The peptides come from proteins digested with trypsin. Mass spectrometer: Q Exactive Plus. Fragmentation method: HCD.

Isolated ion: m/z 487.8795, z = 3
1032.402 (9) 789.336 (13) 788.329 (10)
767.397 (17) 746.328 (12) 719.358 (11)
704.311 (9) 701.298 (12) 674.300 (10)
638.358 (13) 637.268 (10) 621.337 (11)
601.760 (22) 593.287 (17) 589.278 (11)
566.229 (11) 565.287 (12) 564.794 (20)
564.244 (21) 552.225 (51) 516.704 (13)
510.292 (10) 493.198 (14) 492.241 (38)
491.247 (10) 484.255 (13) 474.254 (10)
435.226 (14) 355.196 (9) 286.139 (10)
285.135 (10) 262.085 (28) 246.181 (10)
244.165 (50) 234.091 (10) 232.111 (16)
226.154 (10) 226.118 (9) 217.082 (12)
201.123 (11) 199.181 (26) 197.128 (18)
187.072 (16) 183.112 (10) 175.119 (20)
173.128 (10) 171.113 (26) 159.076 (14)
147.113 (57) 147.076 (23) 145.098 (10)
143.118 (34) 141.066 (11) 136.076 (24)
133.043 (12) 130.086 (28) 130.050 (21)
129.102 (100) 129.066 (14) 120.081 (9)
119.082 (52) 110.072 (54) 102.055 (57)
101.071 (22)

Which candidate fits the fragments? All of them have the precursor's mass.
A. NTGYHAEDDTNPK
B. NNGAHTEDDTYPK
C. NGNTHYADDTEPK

Option C. Matched b and y ions per candidate: 3 for A, 3 for B and 6 for C.

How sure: 0.99
Explained peaks:
129.10: y1-H2O
147.11: y1
102.06: imm(E)
110.07: imm(H)
244.17: y2
130.09: y1-NH3
136.08: imm(Y)
589.28: y5
226.15: y2-H2O
474.25: y4
674.30: y12 2+
637.27: y11-NH3 2+
286.14: y5-H2O 2+
355.20: y3-H2O
704.31: y6